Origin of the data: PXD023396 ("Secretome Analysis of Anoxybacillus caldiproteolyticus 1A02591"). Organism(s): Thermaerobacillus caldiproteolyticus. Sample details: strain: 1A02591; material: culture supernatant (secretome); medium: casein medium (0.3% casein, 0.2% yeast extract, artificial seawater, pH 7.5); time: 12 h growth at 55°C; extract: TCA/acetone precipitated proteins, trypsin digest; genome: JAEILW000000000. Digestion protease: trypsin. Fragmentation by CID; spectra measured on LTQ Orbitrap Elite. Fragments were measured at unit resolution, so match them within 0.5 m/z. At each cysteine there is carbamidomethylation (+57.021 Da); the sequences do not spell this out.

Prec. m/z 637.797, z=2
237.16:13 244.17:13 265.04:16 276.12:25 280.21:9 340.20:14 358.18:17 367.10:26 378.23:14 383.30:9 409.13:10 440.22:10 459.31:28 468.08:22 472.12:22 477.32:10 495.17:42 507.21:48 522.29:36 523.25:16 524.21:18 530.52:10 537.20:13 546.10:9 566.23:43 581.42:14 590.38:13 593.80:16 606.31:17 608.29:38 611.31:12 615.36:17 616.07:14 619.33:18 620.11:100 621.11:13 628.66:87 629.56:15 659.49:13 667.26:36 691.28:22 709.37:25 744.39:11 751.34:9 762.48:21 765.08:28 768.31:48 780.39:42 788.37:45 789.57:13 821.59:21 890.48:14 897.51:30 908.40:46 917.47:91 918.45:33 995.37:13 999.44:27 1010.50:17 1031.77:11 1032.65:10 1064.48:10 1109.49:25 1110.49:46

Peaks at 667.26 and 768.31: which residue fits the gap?
Subtraction gives 101.05, which matches the residue mass of threonine (T) (101.05).

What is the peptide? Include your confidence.
TYLETTAQSNF
Match probability: 99%

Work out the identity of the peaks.
a2 237.16; b2 265.04; y2 280.21; y3 367.10; b3 378.23; y4 495.17; b4 507.21; y5 566.23; b5 608.29; precursor-H2O++ 628.66; y6 667.26; b6-H2O 691.28; b6 709.37; y7-NH3 751.34; y7 768.31; b7 780.39; b8-H2O 890.48; y8 897.51; b8 908.40; b9 995.37; y9 1010.50; b10 1109.49

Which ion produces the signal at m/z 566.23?
m/z 566.23, ion y5, the last 5 residues (AQSNF), charge 1+.

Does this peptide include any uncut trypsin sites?
Zero missed sites.

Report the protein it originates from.
Oligopeptide transport system substrate-binding protein (HNR31_002944, A0A7V9Z8X6), residues 427 to 437.

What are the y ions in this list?
y2, y3, y4, y5, y6, y7, y8 and y9.